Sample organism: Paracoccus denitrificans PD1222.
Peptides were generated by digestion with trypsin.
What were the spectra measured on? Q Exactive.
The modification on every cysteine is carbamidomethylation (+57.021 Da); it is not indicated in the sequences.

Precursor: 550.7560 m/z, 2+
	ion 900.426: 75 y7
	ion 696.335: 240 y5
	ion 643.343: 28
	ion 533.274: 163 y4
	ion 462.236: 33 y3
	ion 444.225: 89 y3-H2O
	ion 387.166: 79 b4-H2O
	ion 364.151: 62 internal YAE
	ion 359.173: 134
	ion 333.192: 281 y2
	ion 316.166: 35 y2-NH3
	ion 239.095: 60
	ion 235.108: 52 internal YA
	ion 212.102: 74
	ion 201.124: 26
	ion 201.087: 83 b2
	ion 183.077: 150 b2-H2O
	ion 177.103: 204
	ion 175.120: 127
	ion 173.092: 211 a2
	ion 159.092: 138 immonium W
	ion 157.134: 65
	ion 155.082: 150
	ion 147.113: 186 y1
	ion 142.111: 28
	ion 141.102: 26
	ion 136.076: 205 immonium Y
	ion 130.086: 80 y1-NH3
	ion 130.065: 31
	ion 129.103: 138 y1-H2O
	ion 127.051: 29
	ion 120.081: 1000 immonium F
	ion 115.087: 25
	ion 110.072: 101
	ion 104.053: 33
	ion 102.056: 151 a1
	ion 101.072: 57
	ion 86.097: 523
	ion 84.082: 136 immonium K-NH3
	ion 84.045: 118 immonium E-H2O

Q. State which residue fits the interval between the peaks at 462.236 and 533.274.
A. The residue matching the gap of 71.038 is alanine (A), residue mass 71.037.

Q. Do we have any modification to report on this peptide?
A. No.

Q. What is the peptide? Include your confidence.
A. EAGFYAEWK
How sure: secure